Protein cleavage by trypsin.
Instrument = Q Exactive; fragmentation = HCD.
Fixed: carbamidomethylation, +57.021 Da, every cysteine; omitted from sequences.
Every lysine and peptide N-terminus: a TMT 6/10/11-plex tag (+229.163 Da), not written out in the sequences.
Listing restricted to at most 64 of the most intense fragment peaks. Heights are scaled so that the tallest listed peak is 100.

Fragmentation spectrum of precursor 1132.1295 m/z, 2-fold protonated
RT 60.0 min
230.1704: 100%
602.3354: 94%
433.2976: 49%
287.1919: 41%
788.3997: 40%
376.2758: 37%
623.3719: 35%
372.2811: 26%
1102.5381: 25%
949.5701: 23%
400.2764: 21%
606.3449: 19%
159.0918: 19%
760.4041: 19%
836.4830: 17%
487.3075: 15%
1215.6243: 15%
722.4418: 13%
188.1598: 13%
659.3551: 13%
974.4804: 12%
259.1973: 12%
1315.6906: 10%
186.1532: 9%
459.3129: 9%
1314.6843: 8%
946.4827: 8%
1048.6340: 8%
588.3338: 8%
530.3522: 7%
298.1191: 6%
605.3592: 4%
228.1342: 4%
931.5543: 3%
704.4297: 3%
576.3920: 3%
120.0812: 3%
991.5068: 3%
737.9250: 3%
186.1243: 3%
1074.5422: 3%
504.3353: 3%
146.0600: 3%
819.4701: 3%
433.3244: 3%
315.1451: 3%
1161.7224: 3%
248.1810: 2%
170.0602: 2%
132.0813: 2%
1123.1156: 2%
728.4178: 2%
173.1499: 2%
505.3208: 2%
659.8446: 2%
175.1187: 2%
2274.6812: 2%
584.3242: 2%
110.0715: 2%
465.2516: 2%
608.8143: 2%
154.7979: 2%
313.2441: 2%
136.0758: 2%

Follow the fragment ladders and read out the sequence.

For the precursor at m/z 1132.1295 in charge state 2+, the neutral mass is 2262.244 Da.

The y series is read from the C-terminus and starts from water plus a proton (19.018):
y1 376.2758: +357.2580 = K(+229.16)
y2 433.2976: +57.0218 = G
y3 623.3719: +190.0743 = W(+3.99)
y4 722.4418: +99.0699 = V
y5 836.4830: +114.0412 = N
y6 949.5701: +113.0871 = L/I
y7 1048.6340: +99.0639 = V
y8 1161.7224: +113.0884 = L/I
Between the last y ion and the whole peptide (MH+): 1101.53 = a gap that this step does not resolve

With a proton (1.007) as the starting point, the b ladder from the N-terminus reads:
b1 287.1919: +286.1846 = G with the terminal +229.16
b2 400.2764: +113.0845 = L/I
b3 487.3075: +87.0311 = S
b4 602.3354: +115.0279 = D
b5 659.3551: +57.0197 = G
b6 788.3997: +129.0446 = E
b7 974.4804: +186.0807 = W
b8 1102.5381: +128.0577 = Q
b9 1215.6243: +113.0862 = L/I
b10 1314.6843: +99.0600 = V

The matched peptide is GLSDGEWQLVLNVW(+3.99)GK, calculated mass 2262.241 Da. Note that the steps do not separate L from I.

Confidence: 0.90
Fragment annotation: immonium W 159.09, int LN 228.13, intact tag 230.17, a1 259.20, b1 287.19, int WQ 315.15, a2 372.28, y1 376.28, b2 400.28, y2 433.30, a3 459.31, b3 487.31, b4-H2O 584.32, b4 602.34, y3-H2O 605.36, y3-NH3 606.34, y3 623.37, b5 659.36, y4-H2O 704.43, y4 722.44, a6 760.40, b6 788.40, y5 836.48, a7 946.48, y6 949.57, b7 974.48, y7 1048.63, a8 1074.54, b8 1102.54, precursor-H2O++ 1123.12, y8 1161.72, b9 1215.62, b10 1314.68, b10 isotope 1315.69